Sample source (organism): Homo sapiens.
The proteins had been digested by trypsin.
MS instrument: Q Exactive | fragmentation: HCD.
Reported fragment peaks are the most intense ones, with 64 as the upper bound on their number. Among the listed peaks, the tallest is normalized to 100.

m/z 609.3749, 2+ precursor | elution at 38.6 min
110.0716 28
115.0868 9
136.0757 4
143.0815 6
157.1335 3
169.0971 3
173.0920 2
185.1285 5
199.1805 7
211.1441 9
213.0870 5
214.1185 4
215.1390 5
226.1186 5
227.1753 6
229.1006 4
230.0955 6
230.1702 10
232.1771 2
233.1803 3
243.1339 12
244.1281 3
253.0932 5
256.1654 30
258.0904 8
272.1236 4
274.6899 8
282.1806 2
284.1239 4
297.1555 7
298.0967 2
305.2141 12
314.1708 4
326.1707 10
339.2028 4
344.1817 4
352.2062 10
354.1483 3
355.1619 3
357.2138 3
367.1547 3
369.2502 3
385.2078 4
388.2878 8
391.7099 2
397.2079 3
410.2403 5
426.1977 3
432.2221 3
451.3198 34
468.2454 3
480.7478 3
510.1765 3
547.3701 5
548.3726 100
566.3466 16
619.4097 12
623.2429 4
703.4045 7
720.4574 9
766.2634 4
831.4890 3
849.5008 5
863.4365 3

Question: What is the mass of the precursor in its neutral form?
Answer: 1216.735 Da, where the mass equals 2 times (m/z − 1.00728).

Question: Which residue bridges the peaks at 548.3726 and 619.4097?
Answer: A difference of 71.0371 is observed; it matches alanine (A), residue mass 71.0371.

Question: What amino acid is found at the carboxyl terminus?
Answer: Lysine, written K.

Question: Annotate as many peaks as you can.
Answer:
451.32 y_1 +K[+304.2071]
548.37 y_2 +P
619.41 y_3 +A
720.46 y_4 +T
849.50 y_5 +E
143.08 b_2 +AA
256.17 b_3 +I
369.25 b_4 +L
831.49 y_5-H2O
115.09 a_2
157.13 internal-AI-CO
169.10 internal-AP
173.09 internal-TA
185.13 internal-AI
199.18 internal-IL-CO
215.14 internal-LE-CO
227.18 internal-IL
243.13 internal-LE
326.17 internal-LET-H2O
344.18 internal-LET
305.21 whole tag

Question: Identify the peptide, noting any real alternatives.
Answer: AAILETAPK[+304.2071] - high, 99%